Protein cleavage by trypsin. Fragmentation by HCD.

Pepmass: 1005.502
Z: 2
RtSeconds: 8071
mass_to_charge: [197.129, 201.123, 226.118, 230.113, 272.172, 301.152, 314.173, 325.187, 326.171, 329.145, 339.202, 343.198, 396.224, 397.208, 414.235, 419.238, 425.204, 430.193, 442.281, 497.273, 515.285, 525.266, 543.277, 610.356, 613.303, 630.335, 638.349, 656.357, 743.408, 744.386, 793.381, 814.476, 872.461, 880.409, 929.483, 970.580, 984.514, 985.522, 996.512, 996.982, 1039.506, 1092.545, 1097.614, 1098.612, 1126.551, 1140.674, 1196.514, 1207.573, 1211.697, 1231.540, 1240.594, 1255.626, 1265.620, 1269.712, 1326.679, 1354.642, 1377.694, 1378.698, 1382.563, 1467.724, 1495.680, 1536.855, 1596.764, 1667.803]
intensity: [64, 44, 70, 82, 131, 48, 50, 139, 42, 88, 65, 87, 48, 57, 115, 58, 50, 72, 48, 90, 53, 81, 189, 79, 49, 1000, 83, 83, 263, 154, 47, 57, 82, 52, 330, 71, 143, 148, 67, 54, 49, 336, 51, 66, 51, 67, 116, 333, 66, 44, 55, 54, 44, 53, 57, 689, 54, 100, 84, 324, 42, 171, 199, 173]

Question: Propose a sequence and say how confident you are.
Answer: LTQAQ(+0.98)IFDYGEIPNFPR, probability 99%

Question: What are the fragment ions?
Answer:
272.172 y2
419.238 y3
630.335 y5
872.461 y7
929.483 y8
1092.545 y9
1207.573 y10
1354.642 y11
1467.724 y12
1596.764 y13
1667.803 y14
343.198 b3
414.235 b4
543.277 b5
656.357 b6
613.303 y5-NH3
197.129 b2-H2O
325.187 b3-H2O
326.171 b3-NH3
396.224 b4-H2O
397.208 b4-NH3
525.266 b5-H2O
638.349 b6-H2O
515.285 a5
996.982 prec-NH3(2+)
230.113 int(TQ)
301.152 int(TQA)
314.173 int(AQ(+0.98)I)
329.145 int(QAQ(+0.98))
430.193 int(TQAQ(+0.98))

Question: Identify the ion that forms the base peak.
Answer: m/z 630.335 corresponds to y5, i.e. the last 5 residues (PNFPR), charge 1+.